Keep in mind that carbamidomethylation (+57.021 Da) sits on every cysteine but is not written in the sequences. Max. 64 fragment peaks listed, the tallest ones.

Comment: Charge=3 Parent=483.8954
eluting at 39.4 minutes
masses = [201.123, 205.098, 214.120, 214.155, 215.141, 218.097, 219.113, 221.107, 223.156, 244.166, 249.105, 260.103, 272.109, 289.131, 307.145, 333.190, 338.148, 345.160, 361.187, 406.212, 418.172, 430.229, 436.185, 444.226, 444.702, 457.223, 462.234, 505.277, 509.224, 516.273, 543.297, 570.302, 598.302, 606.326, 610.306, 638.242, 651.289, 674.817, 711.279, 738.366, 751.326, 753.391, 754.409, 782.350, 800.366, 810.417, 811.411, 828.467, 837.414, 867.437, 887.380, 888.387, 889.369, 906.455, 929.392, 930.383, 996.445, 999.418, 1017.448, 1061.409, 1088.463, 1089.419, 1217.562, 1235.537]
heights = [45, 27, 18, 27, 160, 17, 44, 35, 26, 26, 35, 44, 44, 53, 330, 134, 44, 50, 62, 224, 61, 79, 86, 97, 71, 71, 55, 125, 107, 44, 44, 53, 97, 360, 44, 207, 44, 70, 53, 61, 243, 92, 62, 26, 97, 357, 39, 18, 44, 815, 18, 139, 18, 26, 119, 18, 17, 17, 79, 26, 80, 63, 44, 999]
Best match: TIFAEHISDECK
How sure: probable
Close rivals: TIFAEHLSDECK (outside chance)
The I/L forms fit the peaks equally well.
Calculated mass: 1448.6606 Da
Precursor error: +2.6 ppm
Peak annotations, assuming the first: 1235.537 -> y_10, 307.145 -> y_2, 751.326 -> y_6, 638.242 -> y_5, 215.141 -> b_2, 888.387 -> y_7, 509.224 -> y_8(2+), 436.185 -> y_3, 1088.463 -> y_9, 1017.448 -> y_8, 444.702 -> y_7(2+), 674.817 -> y_11(2+), 418.172 -> y_3-18, 338.148 -> internal-AEH, 999.418 -> y_8-18

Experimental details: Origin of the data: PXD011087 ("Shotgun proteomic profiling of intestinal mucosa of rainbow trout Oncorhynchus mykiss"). The sample was taken from Oncorhynchus mykiss. Recorded for this sample: material: posterior intestinal mucosa; treatment: Yersinia ruckeri biotype 1 (CSF007-82) bath exposure; time: 3 days post exposure; extract: FASP tryptic digest. Protease for the digest: trypsin. Source instrument: TripleTOF 5600.